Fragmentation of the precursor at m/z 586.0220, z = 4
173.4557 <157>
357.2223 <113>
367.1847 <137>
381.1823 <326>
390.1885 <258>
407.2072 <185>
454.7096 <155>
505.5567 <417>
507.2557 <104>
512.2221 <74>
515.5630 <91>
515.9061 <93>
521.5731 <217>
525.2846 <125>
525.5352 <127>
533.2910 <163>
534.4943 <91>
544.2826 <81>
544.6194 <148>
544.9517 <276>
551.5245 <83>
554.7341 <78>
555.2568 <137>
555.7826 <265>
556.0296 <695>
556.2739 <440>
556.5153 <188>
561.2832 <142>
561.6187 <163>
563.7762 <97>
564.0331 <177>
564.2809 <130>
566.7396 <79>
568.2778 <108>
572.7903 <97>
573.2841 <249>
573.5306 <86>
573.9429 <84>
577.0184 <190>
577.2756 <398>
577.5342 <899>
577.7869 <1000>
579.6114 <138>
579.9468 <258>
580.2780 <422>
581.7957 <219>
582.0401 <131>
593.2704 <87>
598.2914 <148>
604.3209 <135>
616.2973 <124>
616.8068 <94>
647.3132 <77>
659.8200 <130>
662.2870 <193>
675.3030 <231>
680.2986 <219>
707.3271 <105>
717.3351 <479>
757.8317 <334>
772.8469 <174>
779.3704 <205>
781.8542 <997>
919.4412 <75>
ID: RASYDSVEDSSESENSPVARR 90%
Calculated mass: 2340.0578 Da
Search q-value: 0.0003
Protein match: Protein piccolo (Pclo, Q9QYX7)
Position in protein: 1442-1462
Precursor neutral mass: 2340.059 Da
Assigned peaks: 381.1823 is b7-18^2+; 390.1885 is b7^2+; 454.7096 is b8^2+; 512.2221 is b9^2+; 521.5731 is y14^3+; 563.7762 is y10-18^2+; 564.2809 is y10-17^2+; 572.7903 is y10^2+; 593.2704 is b5; 616.2973 is y11^2+; 659.8200 is y12^2+; 662.2870 is b6-18; 680.2986 is b6; 717.3351 is y13^2+; 772.8469 is y14-18^2+; 779.3704 is b7; 781.8542 is y14^2+

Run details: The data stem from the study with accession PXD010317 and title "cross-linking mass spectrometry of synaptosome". Sample origin: Mus musculus. Cross-linking mass spectrometry with the MS-cleavable cross-linker DSSO was used to map protein-protein interactions and complex architecture in synaptosome and microsome fractions from mouse hippocampus and cerebellum. Each preparation was fractionated by strong cation exchange and the later, higher-charged fractions were analysed by LC-MS. Digestion: trypsin. Instrument: LTQ Orbitrap Elite (fragmentation by CID).